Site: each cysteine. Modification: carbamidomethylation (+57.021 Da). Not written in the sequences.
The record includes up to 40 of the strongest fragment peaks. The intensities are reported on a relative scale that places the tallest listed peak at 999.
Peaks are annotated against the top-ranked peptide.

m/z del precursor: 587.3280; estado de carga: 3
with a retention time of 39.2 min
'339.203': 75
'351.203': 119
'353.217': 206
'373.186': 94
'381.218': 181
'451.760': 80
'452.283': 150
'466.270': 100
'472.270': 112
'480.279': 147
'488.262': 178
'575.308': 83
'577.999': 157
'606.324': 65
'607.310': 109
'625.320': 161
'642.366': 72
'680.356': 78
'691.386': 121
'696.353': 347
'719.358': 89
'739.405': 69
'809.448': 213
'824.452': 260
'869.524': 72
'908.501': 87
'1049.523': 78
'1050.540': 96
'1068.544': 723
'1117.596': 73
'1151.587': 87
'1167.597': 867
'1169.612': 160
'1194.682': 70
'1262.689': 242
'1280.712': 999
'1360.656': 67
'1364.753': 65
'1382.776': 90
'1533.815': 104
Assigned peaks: y3 (351.203), a4 (353.217), b4 (381.218), b5 (480.279), y4 (488.262), y5 (625.320), y6 (696.353), y7 (809.448), y8 (908.501), y9 (1068.544), y10 (1167.597), y11 (1280.712), y14 (1533.815)
Proposed peptide: LLGN[Ammonia-loss]VLVCVLAHHFGK, probability 0.70; else anything else, probability 0.30
Neutral mass: 1758.962 Da

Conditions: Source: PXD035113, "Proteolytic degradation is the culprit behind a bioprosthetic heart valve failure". Sample: Homo sapiens. The protease used was trypsin. Which instrument? maXis.